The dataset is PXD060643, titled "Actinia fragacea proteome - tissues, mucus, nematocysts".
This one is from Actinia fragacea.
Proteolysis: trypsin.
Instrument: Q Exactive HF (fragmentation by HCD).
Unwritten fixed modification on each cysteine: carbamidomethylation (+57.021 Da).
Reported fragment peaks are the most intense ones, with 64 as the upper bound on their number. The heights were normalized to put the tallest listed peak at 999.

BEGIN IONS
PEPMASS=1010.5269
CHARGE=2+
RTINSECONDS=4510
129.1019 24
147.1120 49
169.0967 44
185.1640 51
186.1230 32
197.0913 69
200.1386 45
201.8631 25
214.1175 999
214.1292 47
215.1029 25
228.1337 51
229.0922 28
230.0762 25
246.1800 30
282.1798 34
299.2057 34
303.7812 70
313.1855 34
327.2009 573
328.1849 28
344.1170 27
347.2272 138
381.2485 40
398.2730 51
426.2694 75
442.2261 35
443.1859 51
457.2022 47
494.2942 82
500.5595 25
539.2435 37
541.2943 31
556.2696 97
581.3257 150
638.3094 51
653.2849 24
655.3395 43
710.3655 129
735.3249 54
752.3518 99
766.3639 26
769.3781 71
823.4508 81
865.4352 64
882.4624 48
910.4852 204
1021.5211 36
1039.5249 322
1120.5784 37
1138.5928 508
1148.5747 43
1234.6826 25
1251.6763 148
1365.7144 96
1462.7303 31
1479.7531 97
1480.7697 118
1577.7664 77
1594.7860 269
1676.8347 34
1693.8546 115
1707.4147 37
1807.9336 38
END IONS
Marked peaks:
mz,ion
214.1175,b2
327.2009,b3
1138.5928,y10
1039.5249,y9
1594.7860,y14
910.4852,y8
581.3257,y5
1251.6763,y11
347.2272,y3
710.3655,y6
1693.8546,y15
752.3518,b7-17
1479.7531,y13
1365.7144,y12
494.2942,y4
823.4508,y7
1577.7664,y14-17
426.2694,b4
769.3781,b7
197.0913,b2-17
865.4352,b8-17
398.2730,a4
228.1337,NI internal
443.1859,VDNN internal
638.3094,b6-17
147.1120,y1
882.4624,b8
457.2022,DNNI internal
200.1386,NI-28 internal
655.3395,b6
1120.5784,y10-18
1021.5211,y9-18
442.2261,NIVD internal
299.2057,a3
1676.8347,y15-17
186.1230,a2
541.2943,b5
1462.7303,y13-17
246.1800,y2
328.1849,IVD internal
229.0922,NN internal
344.1170,DNN internal
215.1029,VD internal
230.0762,DN internal
129.1019,y1-18
Best hit: VNIVDNNIVESLESFTVK
Est. probability: 0.99
Mods: none | Chemical formula: C89H146N22O31 | Calculated monoisotopic mass: 2019.0524 Da | Backbone bonds with an ion: 16 of 17 | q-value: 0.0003 | Protein match: Uncharacterized protein LOC116303960 (LOC116303960, A0A6P8IT64) | Location: 808-825